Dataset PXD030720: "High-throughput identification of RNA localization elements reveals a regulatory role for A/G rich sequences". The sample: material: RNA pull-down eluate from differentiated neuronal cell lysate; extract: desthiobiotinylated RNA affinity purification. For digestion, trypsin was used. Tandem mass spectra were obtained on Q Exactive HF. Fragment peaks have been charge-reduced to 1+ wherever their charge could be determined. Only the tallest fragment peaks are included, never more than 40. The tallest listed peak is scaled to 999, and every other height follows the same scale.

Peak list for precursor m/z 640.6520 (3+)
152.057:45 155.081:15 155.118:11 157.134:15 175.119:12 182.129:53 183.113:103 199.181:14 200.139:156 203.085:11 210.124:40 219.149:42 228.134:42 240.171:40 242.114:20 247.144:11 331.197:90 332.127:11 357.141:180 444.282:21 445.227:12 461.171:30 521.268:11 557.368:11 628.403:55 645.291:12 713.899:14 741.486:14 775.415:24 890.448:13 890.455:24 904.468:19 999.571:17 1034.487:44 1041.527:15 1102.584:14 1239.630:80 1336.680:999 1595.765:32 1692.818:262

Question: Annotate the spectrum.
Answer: [(175.119, "y1"), (904.468, "y7"), (1041.527, "y8"), (521.268, "y8^2"), (1239.630, "y10"), (1336.680, "y11"), (1595.765, "y14"), (1692.818, "y15"), (228.134, "b2"), (210.124, "b2-H2O"), (200.139, "a2"), (155.081, "int. PG"), (242.114, "int. PGS"), (357.141, "int. PGSD")]

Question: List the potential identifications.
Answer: QVPGSDPPTHEFLWGPR [confident]

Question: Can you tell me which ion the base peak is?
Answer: The peak at m/z 1336.680 is the ion y11, which here means the last 11 residues (PPTHEFLWGPR), charge 1+.